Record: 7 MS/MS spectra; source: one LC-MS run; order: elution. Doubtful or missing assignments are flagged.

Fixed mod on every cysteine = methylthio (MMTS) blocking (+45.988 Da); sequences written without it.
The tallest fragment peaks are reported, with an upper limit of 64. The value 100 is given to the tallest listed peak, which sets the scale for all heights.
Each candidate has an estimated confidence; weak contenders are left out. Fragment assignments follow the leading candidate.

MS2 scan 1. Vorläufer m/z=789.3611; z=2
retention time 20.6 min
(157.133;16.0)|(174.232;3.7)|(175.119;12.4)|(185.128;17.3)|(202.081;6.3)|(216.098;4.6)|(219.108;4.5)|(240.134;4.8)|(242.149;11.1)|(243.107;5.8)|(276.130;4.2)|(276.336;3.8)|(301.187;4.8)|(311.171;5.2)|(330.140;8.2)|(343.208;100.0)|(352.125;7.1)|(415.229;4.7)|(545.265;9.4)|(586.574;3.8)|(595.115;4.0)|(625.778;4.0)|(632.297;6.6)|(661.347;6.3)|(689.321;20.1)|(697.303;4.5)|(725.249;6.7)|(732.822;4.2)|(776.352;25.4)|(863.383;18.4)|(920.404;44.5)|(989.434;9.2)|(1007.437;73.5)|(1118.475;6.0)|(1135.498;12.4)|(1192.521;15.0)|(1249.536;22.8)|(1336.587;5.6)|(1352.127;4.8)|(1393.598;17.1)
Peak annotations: 157.133 a2+, 175.119 y1+, 185.128 b2+, 202.081 internal-GSG, 216.098 internal-QS, 242.149 b3+, 243.107 internal-GGQ, 311.171 b4-H2O+, 330.140 internal-SGGQ, 343.208 y3+, 545.265 y5+, 632.297 y6+, 689.321 y7+, 697.303 y16++, 732.822 y17++, 776.352 y8+, 863.383 y9+, 920.404 y10+, 989.434 y11-H2O+, 1007.437 y11+, 1118.475 y12-NH3+, 1135.498 y12+, 1192.521 y13+, 1249.536 y14+, 1393.598 y16+
Rank 1: LAGSGGQSGSSGSSDPAR
Match confidence: 99%

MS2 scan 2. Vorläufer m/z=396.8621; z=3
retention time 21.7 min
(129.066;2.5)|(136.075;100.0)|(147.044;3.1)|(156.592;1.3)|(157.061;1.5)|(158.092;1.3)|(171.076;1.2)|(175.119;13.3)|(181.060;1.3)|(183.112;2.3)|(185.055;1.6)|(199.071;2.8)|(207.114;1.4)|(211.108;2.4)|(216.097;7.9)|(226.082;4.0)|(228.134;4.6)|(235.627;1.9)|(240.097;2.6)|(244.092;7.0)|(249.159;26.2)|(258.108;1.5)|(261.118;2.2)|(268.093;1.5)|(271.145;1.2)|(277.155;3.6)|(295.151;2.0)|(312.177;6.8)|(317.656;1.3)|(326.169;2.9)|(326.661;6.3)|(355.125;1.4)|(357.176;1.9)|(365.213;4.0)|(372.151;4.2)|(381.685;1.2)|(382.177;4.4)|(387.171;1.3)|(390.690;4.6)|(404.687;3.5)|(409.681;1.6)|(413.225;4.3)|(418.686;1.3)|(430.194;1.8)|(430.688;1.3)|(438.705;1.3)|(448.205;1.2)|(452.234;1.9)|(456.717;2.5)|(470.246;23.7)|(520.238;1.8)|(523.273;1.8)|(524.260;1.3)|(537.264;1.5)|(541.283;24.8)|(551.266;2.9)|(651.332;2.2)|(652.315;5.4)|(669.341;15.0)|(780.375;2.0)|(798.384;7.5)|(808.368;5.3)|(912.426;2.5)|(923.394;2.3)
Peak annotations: 129.066 internal-AG, 136.075 Imm-Y, 156.592 y2++, 158.092 y1-NH3+, 175.119 y1+, 207.114 y3++, 216.097 internal-NE-CO, 226.082 internal-NE-H2O, 228.134 internal-LN, 235.627 y4++, 240.097 internal-EQ-H2O, 244.092 internal-NE, 249.159 a2+, 258.108 internal-EQ, 271.145 y5++, 277.155 b2+, 295.151 y2-NH3+, 312.177 y2+, 326.169 y6-H2O++, 326.661 y6-NH3++, 357.176 internal-LNE, 372.151 internal-NEQ, 390.690 y7-H2O++, 413.225 y3+, 448.205 y8-NH3++, 452.234 y4-H2O+, 456.717 y8++, 470.246 y4+, 520.238 b4+, 523.273 y5-H2O+, 524.260 y5-NH3+, 541.283 y5+, 651.332 y6-H2O+, 652.315 y6-NH3+, 669.341 y6+, 780.375 y7-H2O+, 798.384 y7+, 912.426 y8+
Rank 1: YLNEQAGTHR
Match confidence: 99%

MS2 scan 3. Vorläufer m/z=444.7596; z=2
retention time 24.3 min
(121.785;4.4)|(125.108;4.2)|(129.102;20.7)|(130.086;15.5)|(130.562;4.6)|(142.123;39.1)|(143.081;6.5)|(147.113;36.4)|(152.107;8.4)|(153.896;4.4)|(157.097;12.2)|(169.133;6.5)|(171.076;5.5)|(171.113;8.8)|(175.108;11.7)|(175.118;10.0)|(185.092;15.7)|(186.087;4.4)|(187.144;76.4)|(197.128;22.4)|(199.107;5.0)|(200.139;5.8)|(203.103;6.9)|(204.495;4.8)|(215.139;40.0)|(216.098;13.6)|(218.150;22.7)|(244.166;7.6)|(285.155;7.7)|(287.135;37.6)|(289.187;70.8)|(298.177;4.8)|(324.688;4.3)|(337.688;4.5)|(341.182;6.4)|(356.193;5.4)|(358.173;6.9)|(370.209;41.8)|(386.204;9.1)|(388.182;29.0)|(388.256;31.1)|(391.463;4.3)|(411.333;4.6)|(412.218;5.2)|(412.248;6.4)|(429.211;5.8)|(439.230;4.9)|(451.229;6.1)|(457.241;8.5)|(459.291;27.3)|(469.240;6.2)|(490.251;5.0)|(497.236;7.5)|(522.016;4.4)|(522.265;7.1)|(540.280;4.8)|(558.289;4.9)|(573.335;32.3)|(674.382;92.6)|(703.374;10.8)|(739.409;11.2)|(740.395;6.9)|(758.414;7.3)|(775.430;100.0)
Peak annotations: 129.102 y1-H2O+, 130.086 y1-NH3+, 143.081 internal-AA, 147.113 y1+, 171.113 internal-AV, 175.108 internal-TT-CO, 185.092 internal-TT-H2O, 186.087 internal-NA, 187.144 a2+, 197.128 b2-H2O+, 200.139 y2-H2O+, 203.103 internal-TT, 215.139 b2+, 216.098 internal-TN, 218.150 y2+, 285.155 internal-NAV, 287.135 internal-TNA, 289.187 y3+, 298.177 b3-H2O+, 356.193 internal-NAVA, 386.204 internal-TNAV, 388.182 internal-TTNA, 388.256 y4+, 412.218 b4-H2O+, 459.291 y5+, 573.335 y6+, 674.382 y7+, 775.430 y8+
Rank 1: ITTNAVAAK
Match confidence: 99%

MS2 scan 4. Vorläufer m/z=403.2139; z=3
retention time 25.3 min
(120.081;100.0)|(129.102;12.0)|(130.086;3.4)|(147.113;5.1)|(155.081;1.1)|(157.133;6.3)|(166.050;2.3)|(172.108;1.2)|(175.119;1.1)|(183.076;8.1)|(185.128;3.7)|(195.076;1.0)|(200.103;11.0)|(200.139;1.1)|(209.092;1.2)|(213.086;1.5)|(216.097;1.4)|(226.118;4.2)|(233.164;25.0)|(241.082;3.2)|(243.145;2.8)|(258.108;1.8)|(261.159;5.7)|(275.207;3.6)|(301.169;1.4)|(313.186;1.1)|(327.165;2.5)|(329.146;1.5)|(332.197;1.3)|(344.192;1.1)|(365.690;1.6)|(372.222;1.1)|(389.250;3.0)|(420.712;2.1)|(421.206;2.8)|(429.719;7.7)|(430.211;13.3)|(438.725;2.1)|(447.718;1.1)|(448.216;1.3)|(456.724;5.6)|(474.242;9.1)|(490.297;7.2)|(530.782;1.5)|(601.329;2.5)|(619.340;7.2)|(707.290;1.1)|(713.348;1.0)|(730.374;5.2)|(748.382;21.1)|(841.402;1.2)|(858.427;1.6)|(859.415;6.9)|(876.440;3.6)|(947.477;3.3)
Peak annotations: 120.081 Imm-F, 129.102 y1-H2O+, 130.086 y1-NH3+, 147.113 y1+, 157.133 internal-LA-CO, 172.108 internal-AQ-CO, 185.128 internal-LA, 200.103 internal-AQ, 216.097 internal-TN, 233.164 a2+, 243.145 internal-NK, 258.108 internal-QE, 261.159 b2+, 275.207 y2+, 301.169 y5-H2O++, 313.186 internal-LAQ, 329.146 internal-AQE, 332.197 b3+, 344.192 internal-TNK, 365.690 y6-H2O++, 372.222 y3-NH3+, 389.250 y3+, 429.719 y7-H2O++, 430.211 y7-NH3++, 438.725 y7++, 474.242 y8++, 490.297 y4+, 530.782 y9++, 601.329 y5-H2O+, 619.340 y5+, 730.374 y6-H2O+, 748.382 y6+, 858.427 y7-H2O+, 859.415 y7-NH3+, 876.440 y7+, 947.477 y8+
Rank 1: FLAQEETNKK
Match confidence: 99%

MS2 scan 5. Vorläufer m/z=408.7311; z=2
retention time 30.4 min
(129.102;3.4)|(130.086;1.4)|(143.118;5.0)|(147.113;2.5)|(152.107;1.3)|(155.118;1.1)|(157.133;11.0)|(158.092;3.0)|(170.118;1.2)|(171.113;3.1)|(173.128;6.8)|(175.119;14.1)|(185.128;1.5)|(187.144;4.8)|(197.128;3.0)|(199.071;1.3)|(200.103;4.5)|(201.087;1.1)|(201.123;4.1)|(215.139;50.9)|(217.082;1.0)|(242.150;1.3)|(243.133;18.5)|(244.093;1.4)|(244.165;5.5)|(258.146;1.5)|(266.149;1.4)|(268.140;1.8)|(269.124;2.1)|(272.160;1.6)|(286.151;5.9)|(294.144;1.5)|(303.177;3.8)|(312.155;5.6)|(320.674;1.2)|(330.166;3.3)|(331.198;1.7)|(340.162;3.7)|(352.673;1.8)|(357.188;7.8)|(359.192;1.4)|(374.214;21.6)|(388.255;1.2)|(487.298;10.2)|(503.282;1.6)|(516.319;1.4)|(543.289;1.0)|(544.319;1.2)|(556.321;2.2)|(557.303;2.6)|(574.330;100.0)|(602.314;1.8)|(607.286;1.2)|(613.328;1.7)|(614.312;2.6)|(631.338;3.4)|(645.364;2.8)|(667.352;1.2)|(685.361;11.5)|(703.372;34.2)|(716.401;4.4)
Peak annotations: 157.133 internal-IA-CO, 158.092 y1-NH3+, 173.128 internal-SI-CO, 175.119 y1+, 185.128 internal-IA, 199.071 internal-ES-H2O, 200.103 internal-AQ, 201.123 internal-SI, 215.139 a2+, 217.082 internal-ES, 243.133 b2+, 272.160 internal-SIA, 286.151 y2-NH3+, 303.177 y2+, 312.155 b3-H2O+, 330.166 b3+, 357.188 y3-NH3+, 374.214 y3+, 487.298 y4+, 556.321 y5-H2O+, 557.303 y5-NH3+, 574.330 y5+, 685.361 y6-H2O+, 703.372 y6+
Rank 1: LESIAQR
Match confidence: 80%
Lower-ranked matches: LESLAQR, probability 15%
These differ only by I and L, which have the same mass.

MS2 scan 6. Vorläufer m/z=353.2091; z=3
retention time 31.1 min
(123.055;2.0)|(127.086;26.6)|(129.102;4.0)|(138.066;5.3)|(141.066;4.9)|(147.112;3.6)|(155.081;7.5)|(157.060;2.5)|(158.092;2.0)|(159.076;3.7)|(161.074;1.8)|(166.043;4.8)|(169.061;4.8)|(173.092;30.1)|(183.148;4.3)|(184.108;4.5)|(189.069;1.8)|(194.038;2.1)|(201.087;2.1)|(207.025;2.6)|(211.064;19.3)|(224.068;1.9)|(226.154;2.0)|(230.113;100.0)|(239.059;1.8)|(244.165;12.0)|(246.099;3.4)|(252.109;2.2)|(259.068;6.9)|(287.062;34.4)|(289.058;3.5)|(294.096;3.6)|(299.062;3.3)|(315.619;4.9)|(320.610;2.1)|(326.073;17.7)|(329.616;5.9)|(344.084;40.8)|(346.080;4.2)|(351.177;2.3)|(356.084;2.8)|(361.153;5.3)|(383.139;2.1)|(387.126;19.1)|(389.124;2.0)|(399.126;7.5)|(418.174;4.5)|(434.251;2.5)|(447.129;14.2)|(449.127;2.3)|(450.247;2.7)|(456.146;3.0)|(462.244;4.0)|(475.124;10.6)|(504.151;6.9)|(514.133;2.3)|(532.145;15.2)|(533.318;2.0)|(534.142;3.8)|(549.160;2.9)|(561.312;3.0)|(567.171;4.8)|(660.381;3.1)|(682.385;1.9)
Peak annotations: 127.086 a2+, 129.102 y1-H2O+, 147.112 y1+, 155.081 b2+, 226.154 y2-H2O+, 244.165 y2+
Rank 1: GPPINHVVPK
Match confidence: 85%

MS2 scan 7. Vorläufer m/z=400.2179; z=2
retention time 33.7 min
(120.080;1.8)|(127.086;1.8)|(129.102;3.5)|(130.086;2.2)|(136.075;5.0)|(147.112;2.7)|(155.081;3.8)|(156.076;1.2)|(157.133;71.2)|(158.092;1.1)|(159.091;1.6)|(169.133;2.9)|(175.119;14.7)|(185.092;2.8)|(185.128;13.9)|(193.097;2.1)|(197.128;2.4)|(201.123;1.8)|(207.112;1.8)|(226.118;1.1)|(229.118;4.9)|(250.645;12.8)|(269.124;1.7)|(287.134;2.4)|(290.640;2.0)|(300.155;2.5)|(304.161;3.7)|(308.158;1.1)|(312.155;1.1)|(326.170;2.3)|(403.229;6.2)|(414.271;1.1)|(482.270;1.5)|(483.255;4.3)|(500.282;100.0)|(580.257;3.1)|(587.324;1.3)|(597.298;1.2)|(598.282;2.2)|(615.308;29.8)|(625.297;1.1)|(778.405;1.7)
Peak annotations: 157.133 a2+, 158.092 y1-NH3+, 169.133 internal-PV-CO, 175.119 y1+, 185.128 b2+, 197.128 internal-PV, 201.123 internal-ID-CO, 229.118 internal-ID, 250.645 y4++, 287.134 y2-NH3+, 300.155 b3+, 304.161 y2+, 308.158 y5++, 312.155 internal-DPV, 326.170 internal-IDP, 403.229 y3+, 482.270 y4-H2O+, 483.255 y4-NH3+, 500.282 y4+, 597.298 y5-H2O+, 598.282 y5-NH3+, 615.308 y5+
Rank 1: AIDPVER
Match confidence: 99%

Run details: Sampled organism(s): Marchantia polymorpha. Cleavage enzyme: trypsin. MS/MS on Orbitrap Exploris 480, fragmentation by HCD.